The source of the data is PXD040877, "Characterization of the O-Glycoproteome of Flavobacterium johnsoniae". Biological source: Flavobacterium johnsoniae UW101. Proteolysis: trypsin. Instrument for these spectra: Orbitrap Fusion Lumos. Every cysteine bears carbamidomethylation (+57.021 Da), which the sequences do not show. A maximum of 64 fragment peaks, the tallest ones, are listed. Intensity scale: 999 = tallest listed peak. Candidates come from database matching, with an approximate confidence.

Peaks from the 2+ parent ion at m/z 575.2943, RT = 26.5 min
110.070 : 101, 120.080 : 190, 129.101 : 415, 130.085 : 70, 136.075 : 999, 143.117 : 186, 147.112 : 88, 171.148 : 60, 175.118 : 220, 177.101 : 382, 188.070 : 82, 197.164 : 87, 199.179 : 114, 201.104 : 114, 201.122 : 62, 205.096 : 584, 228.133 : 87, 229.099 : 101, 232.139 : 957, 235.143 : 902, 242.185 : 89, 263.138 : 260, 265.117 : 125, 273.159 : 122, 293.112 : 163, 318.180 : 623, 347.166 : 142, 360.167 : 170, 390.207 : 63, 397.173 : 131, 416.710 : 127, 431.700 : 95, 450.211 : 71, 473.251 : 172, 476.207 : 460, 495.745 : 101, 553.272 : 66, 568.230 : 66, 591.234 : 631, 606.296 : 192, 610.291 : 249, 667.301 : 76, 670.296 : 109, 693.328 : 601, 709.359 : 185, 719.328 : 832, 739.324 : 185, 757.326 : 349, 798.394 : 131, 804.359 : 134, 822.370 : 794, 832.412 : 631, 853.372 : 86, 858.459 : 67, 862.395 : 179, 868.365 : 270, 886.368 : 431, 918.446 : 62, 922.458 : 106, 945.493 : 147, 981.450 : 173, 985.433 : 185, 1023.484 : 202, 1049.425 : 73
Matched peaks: 120.080: Imm-F | 175.118: y1 | 177.101: a2 | 205.096: b2 | 232.139: y2 | 318.180: b3 | 347.166: y3 | 360.167: y6 2+ | 416.710: y7 2+ | 473.251: y8 2+ | 476.207: y4 | 591.234: y5 | 719.328: y6 | 832.412: y7 | 918.446: b8 | 945.493: y8
What it could be:
- GFLLKDEN[Deamidated]GR, 0.99
Chemical formula: C50H80N14O17
Precursor error: -7.4 ppm
Bond coverage: 8 of 9
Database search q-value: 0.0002
Protein match: histidine kinase (Fjoh_4936, A5FA33)
Protein's organism: Flavobacterium johnsoniae